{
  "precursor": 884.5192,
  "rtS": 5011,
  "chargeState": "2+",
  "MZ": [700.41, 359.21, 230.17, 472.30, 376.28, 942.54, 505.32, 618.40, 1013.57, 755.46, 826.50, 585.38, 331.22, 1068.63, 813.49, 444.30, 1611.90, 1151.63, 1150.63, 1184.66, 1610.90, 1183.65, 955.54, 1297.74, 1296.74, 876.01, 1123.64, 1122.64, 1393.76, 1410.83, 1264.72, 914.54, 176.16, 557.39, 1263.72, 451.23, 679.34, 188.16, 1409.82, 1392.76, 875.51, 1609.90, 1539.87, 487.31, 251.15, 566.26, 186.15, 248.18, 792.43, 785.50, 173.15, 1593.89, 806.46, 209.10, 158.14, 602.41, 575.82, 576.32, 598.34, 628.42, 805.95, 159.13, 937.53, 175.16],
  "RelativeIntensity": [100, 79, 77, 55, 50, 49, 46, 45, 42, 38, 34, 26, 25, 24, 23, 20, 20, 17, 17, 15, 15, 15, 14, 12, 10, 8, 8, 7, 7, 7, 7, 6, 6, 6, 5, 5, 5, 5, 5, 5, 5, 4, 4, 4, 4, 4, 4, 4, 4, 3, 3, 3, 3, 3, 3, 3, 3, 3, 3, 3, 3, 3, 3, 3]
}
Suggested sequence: [+229.1629]-EIIDLEAHLEK[+229.1629] - 99%
PTMs: a TMT 6/10/11-plex tag on the N-terminus and a TMT 6/10/11-plex tag on K11
Molecular formula: C74[13C]8H136N16[15N]2O24
Intensity explained: 90%
Cleavages seen: 10 of 10
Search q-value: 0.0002
Protein's organism: Drosophila melanogaster
Interpreted peaks:
b4 700.41
b1 359.21
tag ion 230.17
b2 472.30
y1 376.28
b6 942.54
y2 505.32
y3 618.40
b7 1013.57
y4 755.46
y5 826.50
b3 585.38
a1 331.22
y7 1068.63
b5 813.49
a2 444.30
b8 isotope 1151.63
b8 1150.63
y8 isotope 1184.66
y8 1183.65
y6 955.54
y9 isotope 1297.74
y9 1296.74
parent-H2O 2+ isotope 876.01
a8 isotope 1123.64
a8 1122.64
b10 isotope 1393.76
y10 isotope 1410.83
b9 isotope 1264.72
a6 914.54
a3 557.39
b9 1263.72
int(LEAH) 451.23
y10 1409.82
b10 1392.76
parent-H2O 2+ 875.51
y2-H2O 487.31
int(HL) 251.15
a5 785.50
int(AH) 209.10
b8 2+ 575.82
b8 2+ isotope 576.32
y6-H2O 937.53

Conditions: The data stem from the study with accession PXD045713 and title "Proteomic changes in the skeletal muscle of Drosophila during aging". Species sampled: Drosophila melanogaster. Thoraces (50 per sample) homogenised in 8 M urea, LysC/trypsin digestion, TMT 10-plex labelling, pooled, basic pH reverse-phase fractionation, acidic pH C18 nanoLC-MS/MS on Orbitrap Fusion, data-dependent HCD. Sample conditions: run type: fraction series; strain: w1118; material: thorax (skeletal muscle), male; mixed conditions: age 1 week and 8 weeks; fraction: 12. Peptides were generated by digestion with trypsin. Mass spectrometer Orbitrap Fusion, fragmentation HCD.